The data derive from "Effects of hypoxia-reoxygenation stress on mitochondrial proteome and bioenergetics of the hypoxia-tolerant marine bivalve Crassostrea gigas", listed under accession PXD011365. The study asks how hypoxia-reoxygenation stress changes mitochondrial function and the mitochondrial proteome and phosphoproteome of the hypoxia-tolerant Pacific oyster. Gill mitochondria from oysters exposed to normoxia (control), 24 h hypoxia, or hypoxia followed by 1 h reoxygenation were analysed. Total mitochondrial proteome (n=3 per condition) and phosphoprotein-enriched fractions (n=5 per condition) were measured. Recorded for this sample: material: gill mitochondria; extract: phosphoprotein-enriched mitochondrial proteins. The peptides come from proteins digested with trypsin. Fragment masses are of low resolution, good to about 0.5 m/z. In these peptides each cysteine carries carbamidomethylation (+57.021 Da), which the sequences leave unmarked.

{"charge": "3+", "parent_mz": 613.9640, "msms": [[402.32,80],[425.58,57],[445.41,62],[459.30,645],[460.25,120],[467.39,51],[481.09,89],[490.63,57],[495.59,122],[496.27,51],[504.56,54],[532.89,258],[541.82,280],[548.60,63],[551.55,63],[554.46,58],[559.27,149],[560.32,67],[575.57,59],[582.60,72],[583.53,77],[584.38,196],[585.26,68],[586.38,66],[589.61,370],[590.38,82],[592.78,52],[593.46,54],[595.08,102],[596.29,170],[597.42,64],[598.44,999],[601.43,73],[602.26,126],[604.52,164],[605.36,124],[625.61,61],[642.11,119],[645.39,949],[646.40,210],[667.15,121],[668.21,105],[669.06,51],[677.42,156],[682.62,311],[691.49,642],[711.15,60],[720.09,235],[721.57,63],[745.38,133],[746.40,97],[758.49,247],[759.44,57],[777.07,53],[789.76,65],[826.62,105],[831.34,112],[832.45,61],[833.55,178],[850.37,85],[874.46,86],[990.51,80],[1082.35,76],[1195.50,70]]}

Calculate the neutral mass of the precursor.
Subtract 1.00728 from the m/z and multiply the result by 3: 1838.870 Da.

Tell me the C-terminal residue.
That is arginine (R).

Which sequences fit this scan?
  SDRDNYVTMLWGNIR (99%)

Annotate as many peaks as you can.
- y3, 402.32
- y4, 459.30
- y5, 645.39
- y6, 758.49
- y7++, 445.41
- y8, 990.51
- b7, 850.37
- b9, 1082.35
- b9++, 541.82
- b10, 1195.50
- b10++, 598.44
- b11++, 691.49
- b12++, 720.09
- b13++, 777.07
- b14++, 833.55
- b9-H2O++, 532.89
- b10-H2O++, 589.61
- b11-H2O++, 682.62
- y4 13C, 460.25
- y5 13C, 646.40
- y6 13C, 759.44

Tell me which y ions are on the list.
y3, y4, y5, y6, y7 and y8.

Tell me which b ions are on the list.
b7, b9, b10, b11, b12, b13 and b14.

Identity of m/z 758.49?
m/z: 758.49 | Ion: y6 | Description: the last 6 residues (LWGNIR), charge 1+